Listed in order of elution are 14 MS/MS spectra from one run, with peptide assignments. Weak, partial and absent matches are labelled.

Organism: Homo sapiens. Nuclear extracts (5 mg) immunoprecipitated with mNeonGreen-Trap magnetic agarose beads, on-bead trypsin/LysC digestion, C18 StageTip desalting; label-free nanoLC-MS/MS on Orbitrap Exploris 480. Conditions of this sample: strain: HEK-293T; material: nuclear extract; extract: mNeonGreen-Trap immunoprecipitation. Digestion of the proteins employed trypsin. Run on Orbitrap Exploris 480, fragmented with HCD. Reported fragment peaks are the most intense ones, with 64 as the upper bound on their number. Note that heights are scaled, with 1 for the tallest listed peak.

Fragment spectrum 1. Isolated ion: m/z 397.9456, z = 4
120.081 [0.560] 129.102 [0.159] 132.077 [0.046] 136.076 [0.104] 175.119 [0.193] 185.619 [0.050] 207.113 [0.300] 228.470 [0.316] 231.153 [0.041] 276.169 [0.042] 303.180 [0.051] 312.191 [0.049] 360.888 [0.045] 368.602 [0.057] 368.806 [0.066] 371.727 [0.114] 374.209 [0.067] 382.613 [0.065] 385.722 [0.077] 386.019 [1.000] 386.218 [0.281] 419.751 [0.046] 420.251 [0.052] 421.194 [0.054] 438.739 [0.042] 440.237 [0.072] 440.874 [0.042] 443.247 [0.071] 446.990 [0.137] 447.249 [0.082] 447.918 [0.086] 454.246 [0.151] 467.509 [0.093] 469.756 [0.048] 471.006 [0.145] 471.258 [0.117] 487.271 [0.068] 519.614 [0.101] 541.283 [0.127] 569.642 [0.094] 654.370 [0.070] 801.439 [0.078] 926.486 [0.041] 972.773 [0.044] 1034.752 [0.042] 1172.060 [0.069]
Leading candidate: SFNQSSHFITHQR, probability 0.99
Peak annotations: 120.08 -> imm F, 207.11 -> a2, 175.12 -> y1, 541.28 -> y4, 801.44 -> y6, 440.24 -> y3, 654.37 -> y5, 303.18 -> y2, 469.76 -> y7++

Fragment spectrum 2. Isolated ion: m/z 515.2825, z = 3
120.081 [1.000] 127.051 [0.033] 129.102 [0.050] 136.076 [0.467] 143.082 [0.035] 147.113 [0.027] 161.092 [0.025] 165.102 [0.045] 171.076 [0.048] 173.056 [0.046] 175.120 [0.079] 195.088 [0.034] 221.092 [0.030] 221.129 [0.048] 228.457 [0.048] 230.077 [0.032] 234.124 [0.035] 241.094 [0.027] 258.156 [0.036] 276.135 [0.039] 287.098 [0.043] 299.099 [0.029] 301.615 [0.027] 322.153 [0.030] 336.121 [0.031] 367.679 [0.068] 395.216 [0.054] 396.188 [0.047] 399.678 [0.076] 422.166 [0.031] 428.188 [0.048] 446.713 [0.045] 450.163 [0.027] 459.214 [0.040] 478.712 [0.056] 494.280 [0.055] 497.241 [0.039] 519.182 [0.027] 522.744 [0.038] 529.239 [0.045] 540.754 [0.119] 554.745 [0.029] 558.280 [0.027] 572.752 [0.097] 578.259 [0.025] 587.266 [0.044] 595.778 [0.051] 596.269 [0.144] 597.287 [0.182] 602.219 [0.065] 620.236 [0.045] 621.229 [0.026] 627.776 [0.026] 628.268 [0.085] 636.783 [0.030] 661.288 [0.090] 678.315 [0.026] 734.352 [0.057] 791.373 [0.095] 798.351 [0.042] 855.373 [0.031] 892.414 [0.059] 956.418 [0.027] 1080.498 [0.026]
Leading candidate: NFTQSSNLIVHKR, probability 0.90
Peak annotations: 120.08 -> imm F, 175.12 -> y1, 892.41 -> b8, 234.12 -> a2, 578.26 -> b5
Probable second peptide in the scan: YGDGGSTFQSTTGHCVHM[Oxidation]R/4 at m/z 514.97, with 221.09 -> b2, 322.15 -> y2, 336.12 -> b3, 450.16 -> b5, 459.21 -> y3, 558.28 -> y4, 661.29 -> y5, 798.35 -> y6, 855.37 -> y7, 956.42 -> y8

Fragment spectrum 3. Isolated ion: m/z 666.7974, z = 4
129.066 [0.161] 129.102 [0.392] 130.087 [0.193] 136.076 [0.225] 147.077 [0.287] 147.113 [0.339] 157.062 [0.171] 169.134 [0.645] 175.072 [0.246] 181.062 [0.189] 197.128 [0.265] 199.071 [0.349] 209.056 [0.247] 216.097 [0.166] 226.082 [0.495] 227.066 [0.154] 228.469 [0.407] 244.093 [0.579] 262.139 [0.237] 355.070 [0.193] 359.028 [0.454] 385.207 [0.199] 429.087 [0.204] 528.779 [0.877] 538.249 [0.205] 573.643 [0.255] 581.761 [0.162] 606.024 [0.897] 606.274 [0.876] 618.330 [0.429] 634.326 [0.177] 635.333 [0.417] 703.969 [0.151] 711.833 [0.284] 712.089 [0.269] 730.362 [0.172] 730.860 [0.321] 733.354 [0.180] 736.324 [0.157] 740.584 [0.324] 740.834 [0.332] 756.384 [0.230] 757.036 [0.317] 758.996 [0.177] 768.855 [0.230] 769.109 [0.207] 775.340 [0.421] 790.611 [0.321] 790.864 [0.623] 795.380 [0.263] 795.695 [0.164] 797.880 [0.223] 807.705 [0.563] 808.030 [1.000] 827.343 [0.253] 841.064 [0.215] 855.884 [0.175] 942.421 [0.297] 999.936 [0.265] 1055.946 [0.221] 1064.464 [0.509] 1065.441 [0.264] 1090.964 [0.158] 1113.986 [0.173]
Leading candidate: ENPPVEDSSDEDDKRNQGNLYDK, probability 0.99
Peak annotations: 606.02 -> y21++++, 606.27 -> y21++++ M+1, 244.09 -> b2, 807.71 -> y21+++, 1064.46 -> y18++, 226.08 -> b2-H2O, 618.33 -> y10++, 775.34 -> y20+++, 129.10 -> y1-H2O, 147.11 -> y1, 942.42 -> y16++, 999.94 -> y17++, 262.14 -> y2, 136.08 -> imm Y, 797.88 -> y13++, 1055.95 -> y18-NH3++, 538.25 -> internal-PPVED, 130.09 -> y1-NH3, 733.35 -> y12++, 634.33 -> y5-H2O, 1113.99 -> y19++, 216.10 -> a2, 581.76 -> y20++++, 227.07 -> b2-NH3

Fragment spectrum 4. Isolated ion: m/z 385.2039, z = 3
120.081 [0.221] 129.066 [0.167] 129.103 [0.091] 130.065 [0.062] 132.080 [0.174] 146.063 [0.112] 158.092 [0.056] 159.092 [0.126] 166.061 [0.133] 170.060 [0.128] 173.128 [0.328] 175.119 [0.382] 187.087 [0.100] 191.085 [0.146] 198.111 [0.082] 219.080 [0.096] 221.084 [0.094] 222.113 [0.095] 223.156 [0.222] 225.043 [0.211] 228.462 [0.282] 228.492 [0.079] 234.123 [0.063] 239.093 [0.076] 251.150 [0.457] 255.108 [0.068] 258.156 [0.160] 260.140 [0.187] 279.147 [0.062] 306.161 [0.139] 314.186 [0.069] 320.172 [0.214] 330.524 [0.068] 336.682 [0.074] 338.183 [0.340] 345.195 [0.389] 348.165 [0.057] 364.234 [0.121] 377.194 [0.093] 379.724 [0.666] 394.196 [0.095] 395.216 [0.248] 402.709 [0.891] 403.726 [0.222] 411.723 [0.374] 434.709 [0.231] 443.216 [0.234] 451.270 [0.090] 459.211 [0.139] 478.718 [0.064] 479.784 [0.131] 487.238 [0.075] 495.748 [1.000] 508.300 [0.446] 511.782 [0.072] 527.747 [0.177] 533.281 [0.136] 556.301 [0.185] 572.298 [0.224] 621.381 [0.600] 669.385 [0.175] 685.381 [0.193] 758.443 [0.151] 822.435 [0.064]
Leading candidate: MSIHLIHM[Oxidation]R, probability 0.80; else none of these, probability 0.20
Peak annotations: 379.72 -> y6-CH4SO++, 621.38 -> y5-CH4SO, 508.30 -> y4-CH4SO, 175.12 -> y1, 411.72 -> y6++, 395.22 -> y3-CH4SO, 572.30 -> y4, 685.38 -> y5, 258.16 -> y2-CH4SO, 758.44 -> y6-CH4SO, 191.09 -> a2, 459.21 -> y3, 479.78 -> y8-CH4SO++, 219.08 -> b2, 511.78 -> y8++, 822.44 -> y6, 158.09 -> y1-NH3

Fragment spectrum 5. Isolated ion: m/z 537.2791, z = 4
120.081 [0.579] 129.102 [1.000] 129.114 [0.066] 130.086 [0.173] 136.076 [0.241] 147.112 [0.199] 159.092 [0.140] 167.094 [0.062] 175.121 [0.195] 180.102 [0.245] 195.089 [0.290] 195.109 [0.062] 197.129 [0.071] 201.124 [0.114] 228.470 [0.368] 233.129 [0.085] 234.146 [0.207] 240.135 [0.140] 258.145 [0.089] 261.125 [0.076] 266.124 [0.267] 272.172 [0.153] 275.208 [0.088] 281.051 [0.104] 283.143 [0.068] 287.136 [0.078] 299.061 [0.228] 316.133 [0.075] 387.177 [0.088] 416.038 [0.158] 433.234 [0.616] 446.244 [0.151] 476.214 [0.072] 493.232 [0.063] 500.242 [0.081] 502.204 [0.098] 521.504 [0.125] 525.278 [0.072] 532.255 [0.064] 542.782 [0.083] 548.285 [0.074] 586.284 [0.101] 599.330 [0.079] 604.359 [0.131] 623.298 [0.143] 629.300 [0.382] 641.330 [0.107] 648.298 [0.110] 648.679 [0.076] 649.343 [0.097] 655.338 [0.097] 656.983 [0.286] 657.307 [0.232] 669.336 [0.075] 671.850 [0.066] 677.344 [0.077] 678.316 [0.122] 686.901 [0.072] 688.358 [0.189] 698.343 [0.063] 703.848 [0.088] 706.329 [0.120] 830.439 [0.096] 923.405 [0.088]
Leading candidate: KM[Oxidation]VAFNNQIDHEVTVEKK, probability 0.90
Peak annotations: 129.10 -> y1-H2O, 120.08 -> imm F, 147.11 -> y1, 130.09 -> y1-NH3, 446.24 -> b4, 604.36 -> y5, 275.21 -> y2, 542.78 -> y9++, 599.33 -> y10++

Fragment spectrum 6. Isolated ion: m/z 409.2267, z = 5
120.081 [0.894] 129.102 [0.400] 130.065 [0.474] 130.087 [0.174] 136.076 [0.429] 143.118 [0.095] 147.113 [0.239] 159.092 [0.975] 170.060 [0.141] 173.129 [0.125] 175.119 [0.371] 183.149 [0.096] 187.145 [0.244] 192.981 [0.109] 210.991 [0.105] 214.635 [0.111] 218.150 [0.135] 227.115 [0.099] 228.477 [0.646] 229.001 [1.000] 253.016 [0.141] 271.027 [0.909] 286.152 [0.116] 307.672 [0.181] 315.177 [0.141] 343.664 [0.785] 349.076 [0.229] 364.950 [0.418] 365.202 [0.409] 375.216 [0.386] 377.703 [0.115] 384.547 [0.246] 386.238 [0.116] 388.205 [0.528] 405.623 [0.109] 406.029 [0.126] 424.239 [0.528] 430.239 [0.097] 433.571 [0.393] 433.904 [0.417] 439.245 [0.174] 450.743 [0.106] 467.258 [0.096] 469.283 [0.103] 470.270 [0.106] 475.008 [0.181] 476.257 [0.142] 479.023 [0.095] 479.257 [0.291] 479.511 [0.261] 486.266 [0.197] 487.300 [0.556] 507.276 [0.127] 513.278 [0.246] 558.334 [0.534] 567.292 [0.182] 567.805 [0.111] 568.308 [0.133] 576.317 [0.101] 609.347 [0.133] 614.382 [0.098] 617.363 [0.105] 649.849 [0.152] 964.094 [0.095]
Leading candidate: RREEDVRPIFWASRPK, probability 0.90
Peak annotations: 159.09 -> imm W, 120.08 -> imm F, 343.66 -> b5++, 487.30 -> y4, 558.33 -> y5, 424.24 -> b3-H2O, 433.90 -> b10+++ M+1, 129.10 -> y1-H2O, 433.57 -> b10+++, 384.55 -> b9+++, 147.11 -> y1, 130.09 -> y1-NH3, 649.85 -> b10++, 315.18 -> internal-ASR, 568.31 -> b9-NH3++ M+1, 286.15 -> b4++, 567.81 -> b9-NH3++, 405.62 -> p-H2O^5, 470.27 -> y4-NH3, 469.28 -> y4-H2O, 576.32 -> b9++

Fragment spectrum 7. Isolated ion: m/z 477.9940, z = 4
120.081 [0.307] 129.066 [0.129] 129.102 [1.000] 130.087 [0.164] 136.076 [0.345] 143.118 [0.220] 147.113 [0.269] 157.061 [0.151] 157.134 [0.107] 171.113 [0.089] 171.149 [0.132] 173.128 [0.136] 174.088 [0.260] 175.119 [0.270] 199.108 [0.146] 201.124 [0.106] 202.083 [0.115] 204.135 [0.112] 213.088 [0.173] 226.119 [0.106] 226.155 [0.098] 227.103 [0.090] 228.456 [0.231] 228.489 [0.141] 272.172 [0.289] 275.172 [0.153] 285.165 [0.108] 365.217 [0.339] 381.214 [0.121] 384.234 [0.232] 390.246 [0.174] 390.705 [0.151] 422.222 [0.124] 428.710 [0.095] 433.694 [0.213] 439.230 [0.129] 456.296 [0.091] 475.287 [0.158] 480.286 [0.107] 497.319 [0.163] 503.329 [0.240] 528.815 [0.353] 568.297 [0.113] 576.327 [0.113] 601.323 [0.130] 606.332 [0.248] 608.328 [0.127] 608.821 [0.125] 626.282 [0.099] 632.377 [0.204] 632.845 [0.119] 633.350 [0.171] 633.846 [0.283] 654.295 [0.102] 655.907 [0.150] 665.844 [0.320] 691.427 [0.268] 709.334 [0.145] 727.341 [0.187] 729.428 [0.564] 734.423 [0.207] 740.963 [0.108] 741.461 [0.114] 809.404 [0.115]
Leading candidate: NSPQYHQPDLPEISRK, probability 0.90
Peak annotations: 129.10 -> y1-H2O, 729.43 -> y6, 136.08 -> imm Y, 365.22 -> y6++, 147.11 -> y1, 174.09 -> a2, 503.33 -> y4, 632.38 -> y5, 390.25 -> y3, 130.09 -> y1-NH3, 202.08 -> b2
Probable second peptide in the scan: RQVLEGEEIAYK/3 at m/z 478.92, with 285.17 -> b2, 381.21 -> y3, 384.23 -> b3, 497.32 -> b4, 809.40 -> y7

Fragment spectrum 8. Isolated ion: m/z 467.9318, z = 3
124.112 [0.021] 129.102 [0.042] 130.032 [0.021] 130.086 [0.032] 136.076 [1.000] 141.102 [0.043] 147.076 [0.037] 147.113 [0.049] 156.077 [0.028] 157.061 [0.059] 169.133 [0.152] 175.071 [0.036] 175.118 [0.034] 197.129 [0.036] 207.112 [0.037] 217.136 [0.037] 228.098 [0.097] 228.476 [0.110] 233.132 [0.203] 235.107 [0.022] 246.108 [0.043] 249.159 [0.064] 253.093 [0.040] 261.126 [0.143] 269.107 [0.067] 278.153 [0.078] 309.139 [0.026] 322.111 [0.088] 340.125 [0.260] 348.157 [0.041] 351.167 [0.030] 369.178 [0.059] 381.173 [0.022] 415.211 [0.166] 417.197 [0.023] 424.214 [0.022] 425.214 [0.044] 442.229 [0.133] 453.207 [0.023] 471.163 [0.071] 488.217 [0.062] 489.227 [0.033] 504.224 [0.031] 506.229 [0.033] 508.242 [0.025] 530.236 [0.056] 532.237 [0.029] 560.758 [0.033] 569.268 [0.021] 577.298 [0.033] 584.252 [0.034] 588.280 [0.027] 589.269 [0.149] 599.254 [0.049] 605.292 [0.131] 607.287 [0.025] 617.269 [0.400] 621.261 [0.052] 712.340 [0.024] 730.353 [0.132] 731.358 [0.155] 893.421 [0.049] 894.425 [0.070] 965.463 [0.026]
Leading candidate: QEMVIEVKAIGGK, probability 0.90
Peak annotations: 730.35 -> b6, 488.22 -> b4, 147.11 -> y1, 129.10 -> y1-H2O, 130.09 -> y1-NH3, 712.34 -> b6-H2O
Probable second peptide in the scan: M[Oxidation]LSSAYISDHMK/3 at m/z 466.88, with 261.13 -> b2, 278.15 -> y2, 348.16 -> b3, 415.21 -> y3, 506.23 -> b5, 530.24 -> y4, 617.27 -> y5, 893.42 -> y7

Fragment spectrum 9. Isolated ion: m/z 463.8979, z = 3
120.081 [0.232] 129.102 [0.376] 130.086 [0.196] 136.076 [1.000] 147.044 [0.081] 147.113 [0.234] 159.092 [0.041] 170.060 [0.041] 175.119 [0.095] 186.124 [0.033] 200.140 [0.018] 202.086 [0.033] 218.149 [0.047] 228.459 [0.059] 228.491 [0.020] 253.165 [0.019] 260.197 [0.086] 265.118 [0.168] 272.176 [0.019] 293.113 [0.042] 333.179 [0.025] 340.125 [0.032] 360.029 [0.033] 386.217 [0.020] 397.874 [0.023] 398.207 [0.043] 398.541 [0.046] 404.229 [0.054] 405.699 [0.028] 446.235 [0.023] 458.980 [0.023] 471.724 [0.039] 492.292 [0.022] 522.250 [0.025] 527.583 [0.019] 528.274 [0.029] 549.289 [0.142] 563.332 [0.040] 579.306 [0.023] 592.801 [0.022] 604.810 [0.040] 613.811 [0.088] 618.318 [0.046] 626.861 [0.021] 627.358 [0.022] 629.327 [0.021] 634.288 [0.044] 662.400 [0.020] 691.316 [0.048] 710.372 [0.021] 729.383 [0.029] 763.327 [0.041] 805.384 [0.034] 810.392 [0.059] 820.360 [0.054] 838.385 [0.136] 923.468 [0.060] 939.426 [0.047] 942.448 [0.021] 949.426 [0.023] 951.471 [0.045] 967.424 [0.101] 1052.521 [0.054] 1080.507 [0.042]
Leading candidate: YEAQRYDGFLK, probability 0.99
Peak annotations: 136.08 -> imm Y, 129.10 -> y1-H2O, 147.11 -> y1, 120.08 -> imm F, 130.09 -> y1-NH3, 265.12 -> a2, 549.29 -> y9++, 613.81 -> y10++, 260.20 -> y2, 293.11 -> b2, 604.81 -> y10-H2O++

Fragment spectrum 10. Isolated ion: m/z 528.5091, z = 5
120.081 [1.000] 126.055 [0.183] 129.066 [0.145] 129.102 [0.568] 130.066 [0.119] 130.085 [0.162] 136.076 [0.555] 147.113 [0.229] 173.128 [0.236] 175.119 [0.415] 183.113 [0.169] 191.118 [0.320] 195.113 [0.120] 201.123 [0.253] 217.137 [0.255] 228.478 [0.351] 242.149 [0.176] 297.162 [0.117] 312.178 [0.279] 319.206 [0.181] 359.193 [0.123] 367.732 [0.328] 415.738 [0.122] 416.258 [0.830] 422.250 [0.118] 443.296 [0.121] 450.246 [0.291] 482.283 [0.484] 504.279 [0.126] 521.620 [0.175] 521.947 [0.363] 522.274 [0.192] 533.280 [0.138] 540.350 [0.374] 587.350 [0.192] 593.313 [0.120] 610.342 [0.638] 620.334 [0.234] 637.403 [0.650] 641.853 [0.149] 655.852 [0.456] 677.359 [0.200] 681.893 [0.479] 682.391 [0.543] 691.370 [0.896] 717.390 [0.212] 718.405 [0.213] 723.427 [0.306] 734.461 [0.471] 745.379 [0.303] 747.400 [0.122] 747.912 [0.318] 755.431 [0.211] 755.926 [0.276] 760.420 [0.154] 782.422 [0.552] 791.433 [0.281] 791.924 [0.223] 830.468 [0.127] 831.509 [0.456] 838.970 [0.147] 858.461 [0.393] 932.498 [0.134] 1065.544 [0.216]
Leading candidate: GALAHPGRPPPTSAALSLLPPPPPAKK, probability 0.99
Peak annotations: 691.37 -> b15++, 416.26 -> y8++, 637.40 -> y6, 129.10 -> y1-H2O, 782.42 -> b17-H2O++, 734.46 -> y7, 655.85 -> b14++, 831.51 -> y8, 540.35 -> y5, 367.73 -> y7++, 747.91 -> b16++, 450.25 -> b5, 791.43 -> b17++, 620.33 -> b13++, 147.11 -> y1, 319.21 -> y6++, 242.15 -> b3, 130.09 -> y1-NH3, 760.42 -> b8, 838.97 -> b18-H2O++, 129.07 -> b2, 443.30 -> y4, 422.25 -> a5
Probable second peptide in the scan: AFSRPWLLQGHIR/3 at m/z 527.63, with 175.12 -> y1, 482.28 -> y4, 610.34 -> y5, 723.43 -> y6, 745.38 -> b6, 858.46 -> b7

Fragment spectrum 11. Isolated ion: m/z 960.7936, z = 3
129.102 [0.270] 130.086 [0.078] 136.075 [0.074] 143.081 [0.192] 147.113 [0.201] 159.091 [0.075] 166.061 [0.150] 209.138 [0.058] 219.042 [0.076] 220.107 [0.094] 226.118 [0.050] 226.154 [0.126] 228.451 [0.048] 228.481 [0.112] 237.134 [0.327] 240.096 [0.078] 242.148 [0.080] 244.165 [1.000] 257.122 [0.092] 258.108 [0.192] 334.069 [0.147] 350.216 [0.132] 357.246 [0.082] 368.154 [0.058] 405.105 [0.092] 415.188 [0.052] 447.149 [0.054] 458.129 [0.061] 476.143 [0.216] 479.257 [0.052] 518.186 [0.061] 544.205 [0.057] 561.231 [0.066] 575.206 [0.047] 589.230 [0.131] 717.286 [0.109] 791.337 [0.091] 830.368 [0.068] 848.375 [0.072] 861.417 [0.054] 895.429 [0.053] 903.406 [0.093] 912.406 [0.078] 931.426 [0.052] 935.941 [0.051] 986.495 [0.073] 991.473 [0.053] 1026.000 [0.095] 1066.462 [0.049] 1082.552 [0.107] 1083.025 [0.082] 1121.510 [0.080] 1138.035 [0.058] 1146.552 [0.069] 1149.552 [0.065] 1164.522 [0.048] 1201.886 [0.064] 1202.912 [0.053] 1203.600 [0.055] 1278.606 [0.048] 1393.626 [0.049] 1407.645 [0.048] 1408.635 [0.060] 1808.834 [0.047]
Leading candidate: AADCDLQITNAQTKEEYTDDNALIPK, probability 0.90
Peak annotations: 244.17 -> y2, 129.10 -> y1-H2O, 476.14 -> b5, 147.11 -> y1, 258.11 -> b3, 143.08 -> b2, 334.07 -> internal-DCD, 589.23 -> b6, 226.15 -> y2-H2O, 717.29 -> b7, 1082.55 -> y19++, 1026.00 -> y18++, 405.11 -> internal-ADCD, 357.25 -> y3, 242.15 -> internal-LQ, 240.10 -> b3-H2O, 130.09 -> y1-NH3, 219.04 -> internal-DC, 136.08 -> imm Y, 830.37 -> b8, 561.23 -> a6, 458.13 -> b5-H2O, 931.43 -> b9, 1407.65 -> y12, 1278.61 -> y11

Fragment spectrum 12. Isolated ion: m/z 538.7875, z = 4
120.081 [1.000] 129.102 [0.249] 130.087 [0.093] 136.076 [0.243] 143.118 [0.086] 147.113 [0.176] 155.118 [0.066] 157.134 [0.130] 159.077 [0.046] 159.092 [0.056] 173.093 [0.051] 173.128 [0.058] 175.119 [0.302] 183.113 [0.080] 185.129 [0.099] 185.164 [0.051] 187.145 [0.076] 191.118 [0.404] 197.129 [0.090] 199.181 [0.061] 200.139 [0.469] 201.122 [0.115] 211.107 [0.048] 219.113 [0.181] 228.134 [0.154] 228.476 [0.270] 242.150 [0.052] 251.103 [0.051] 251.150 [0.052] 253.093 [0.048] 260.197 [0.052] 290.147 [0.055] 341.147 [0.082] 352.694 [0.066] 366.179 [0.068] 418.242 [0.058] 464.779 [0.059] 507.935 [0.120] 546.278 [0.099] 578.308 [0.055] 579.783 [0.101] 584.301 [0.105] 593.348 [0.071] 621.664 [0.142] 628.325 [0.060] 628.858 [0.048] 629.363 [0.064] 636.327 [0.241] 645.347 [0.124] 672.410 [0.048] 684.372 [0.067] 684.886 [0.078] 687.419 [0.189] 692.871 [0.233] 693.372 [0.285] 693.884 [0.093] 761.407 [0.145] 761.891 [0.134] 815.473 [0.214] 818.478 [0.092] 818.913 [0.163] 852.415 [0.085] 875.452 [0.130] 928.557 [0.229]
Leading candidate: AFALLDHLITHSEERPFR, probability 0.99
Peak annotations: 120.08 -> imm F, 191.12 -> a2, 175.12 -> y1, 693.37 -> y11++ M+1, 636.33 -> y10++, 692.87 -> y11++, 219.11 -> b2, 818.91 -> y13++, 761.41 -> y12++, 621.66 -> y15+++, 875.45 -> y14++, 157.13 -> internal-AL-CO, 645.35 -> y16+++, 507.94 -> y12+++, 579.78 -> y9++, 546.28 -> y13+++, 185.13 -> internal-AL, 366.18 -> internal-LDH, 352.69 -> y5++, 290.15 -> b3, 251.15 -> internal-HL, 253.09 -> internal-DH
Probable second peptide in the scan: NLEASAVIQGLVKDR/3 at m/z 538.31, with 228.13 -> b2, 418.24 -> y3, 687.42 -> y6, 815.47 -> y7, 928.56 -> y8

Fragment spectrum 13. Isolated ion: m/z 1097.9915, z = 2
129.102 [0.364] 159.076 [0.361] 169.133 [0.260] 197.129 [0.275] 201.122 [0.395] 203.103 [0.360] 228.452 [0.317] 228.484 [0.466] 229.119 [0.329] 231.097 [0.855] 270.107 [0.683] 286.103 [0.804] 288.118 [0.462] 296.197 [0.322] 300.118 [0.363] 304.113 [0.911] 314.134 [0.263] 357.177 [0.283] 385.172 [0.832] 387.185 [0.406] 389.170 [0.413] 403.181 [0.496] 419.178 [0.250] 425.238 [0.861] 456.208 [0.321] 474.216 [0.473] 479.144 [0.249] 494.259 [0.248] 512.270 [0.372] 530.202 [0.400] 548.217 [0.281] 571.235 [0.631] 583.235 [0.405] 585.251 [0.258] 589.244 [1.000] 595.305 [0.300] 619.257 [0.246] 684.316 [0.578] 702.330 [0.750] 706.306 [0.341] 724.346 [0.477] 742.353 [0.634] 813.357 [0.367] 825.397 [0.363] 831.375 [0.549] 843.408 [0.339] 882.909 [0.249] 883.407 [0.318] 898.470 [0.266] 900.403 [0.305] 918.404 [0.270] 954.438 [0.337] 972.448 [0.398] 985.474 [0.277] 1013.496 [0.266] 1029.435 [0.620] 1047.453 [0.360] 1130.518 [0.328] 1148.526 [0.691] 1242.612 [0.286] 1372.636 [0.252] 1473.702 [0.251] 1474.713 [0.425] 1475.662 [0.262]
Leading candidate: SDTVADIESEPVVESTETEGT, probability 0.90
Peak annotations: 589.24 -> b6, 304.11 -> b3, 425.24 -> internal-EPVV, 231.10 -> internal-TE, 385.17 -> b4-H2O, 286.10 -> b3-H2O, 702.33 -> b7, 1148.53 -> y11, 571.24 -> b6-H2O, 1029.44 -> b10-H2O, 684.32 -> b7-H2O, 831.38 -> b8, 403.18 -> b4, 474.22 -> b5, 288.12 -> y3-H2O, 389.17 -> y4-H2O, 387.19 -> internal-DTVA, 201.12 -> internal-TV, 512.27 -> internal-PVVES, 813.36 -> b8-H2O, 159.08 -> y2-H2O, 203.10 -> internal-TE-CO, 1047.45 -> b10, 229.12 -> internal-DI, 1130.52 -> y11-H2O, 296.20 -> internal-PVV, 456.21 -> b5-H2O, 900.40 -> b9-H2O, 197.13 -> internal-PV, 918.40 -> b9, 314.13 -> internal-SEP, 169.13 -> internal-PV-CO, 419.18 -> internal-STET, 619.26 -> y6-H2O

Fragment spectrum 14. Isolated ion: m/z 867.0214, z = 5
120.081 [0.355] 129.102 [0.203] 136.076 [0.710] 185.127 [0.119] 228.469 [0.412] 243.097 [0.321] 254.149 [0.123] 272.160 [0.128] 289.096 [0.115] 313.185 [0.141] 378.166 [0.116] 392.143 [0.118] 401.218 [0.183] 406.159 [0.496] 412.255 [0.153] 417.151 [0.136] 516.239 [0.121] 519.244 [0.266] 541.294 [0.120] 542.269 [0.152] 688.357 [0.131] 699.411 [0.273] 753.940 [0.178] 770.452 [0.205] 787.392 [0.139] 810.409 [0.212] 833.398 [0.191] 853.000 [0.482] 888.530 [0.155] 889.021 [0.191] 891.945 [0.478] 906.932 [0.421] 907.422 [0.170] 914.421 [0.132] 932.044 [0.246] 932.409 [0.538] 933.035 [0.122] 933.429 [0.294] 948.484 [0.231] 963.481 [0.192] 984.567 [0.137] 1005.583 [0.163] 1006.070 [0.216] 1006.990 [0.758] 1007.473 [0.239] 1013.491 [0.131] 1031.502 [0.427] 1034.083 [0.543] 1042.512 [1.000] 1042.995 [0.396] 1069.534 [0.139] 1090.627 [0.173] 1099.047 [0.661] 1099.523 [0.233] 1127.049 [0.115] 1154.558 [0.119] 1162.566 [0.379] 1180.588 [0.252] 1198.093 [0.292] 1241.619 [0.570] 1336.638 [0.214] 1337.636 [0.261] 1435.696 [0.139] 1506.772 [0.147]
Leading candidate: QALVEFEDVLGACNAVNYAADNQIYIAGHPAFVNYSTSQK, probability 0.90
Peak annotations: 136.08 -> imm Y, 1241.62 -> y11, 406.16 -> internal-EFE, 891.95 -> y16++, 1031.50 -> b9, 1162.57 -> y21++, 120.08 -> imm F, 1198.09 -> y22++, 948.48 -> y17++, 1336.64 -> y24++, 810.41 -> y15++, 129.10 -> y1-H2O, 412.26 -> b4, 313.19 -> b3, 1435.70 -> y13, 1069.53 -> y19++, 914.42 -> b8-H2O, 1013.49 -> b9-H2O, 688.36 -> b6, 541.29 -> b5, 392.14 -> internal-FED, 289.10 -> internal-ACN, 1127.05 -> y20++